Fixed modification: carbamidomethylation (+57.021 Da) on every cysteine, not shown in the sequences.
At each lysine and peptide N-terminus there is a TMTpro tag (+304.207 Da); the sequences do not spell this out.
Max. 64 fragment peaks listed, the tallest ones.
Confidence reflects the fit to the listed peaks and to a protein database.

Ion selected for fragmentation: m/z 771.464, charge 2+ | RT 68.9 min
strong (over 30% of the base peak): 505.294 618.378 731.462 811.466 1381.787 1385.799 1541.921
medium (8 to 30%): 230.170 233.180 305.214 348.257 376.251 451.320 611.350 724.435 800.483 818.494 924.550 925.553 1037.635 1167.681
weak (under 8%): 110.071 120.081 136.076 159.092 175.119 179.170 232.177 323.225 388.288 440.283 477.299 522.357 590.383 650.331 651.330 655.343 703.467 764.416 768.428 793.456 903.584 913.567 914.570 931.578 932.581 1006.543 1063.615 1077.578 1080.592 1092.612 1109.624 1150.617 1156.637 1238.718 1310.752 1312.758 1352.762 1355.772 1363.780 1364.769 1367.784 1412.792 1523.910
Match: AEIISLCK
Match probability: 0.99
Elemental formula: C56[13C]14H122N12[15N]4O19S; Intensity explained: 58%; Measured neutral mass: 1540.913 Da
Fragment matches: 451.32 (y1 +K) | 611.35 (y2 +C) | 724.44 (y3 +L) | 811.47 (y4 +S) | 924.55 (y5 +I) | 1037.64 (y6 +I) | 376.25 (b1 +A) | 505.29 (b2 +E) | 618.38 (b3 +I) | 731.46 (b4 +I) | 818.49 (b5 +S) | 931.58 (b6 +L) | 793.46 (y4-H2O) | 800.48 (b5-H2O) | 913.57 (b6-H2O) | 348.26 (a1) | 477.30 (a2) | 590.38 (a3) | 703.47 (a4) | 903.58 (a6) | 1541.92 (parent) | 305.21 (cleaved tag)

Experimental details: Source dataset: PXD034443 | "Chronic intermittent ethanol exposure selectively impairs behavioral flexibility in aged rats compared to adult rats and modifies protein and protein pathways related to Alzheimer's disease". The sample derives from Rattus norvegicus. Conditions of this sample: material: hippocampus; time: aged (70 weeks old at start); tmt mix: ethanol gavage and water gavage rats; fraction: 10. The digest was prepared with trypsin. Source instrument: Q Exactive HF.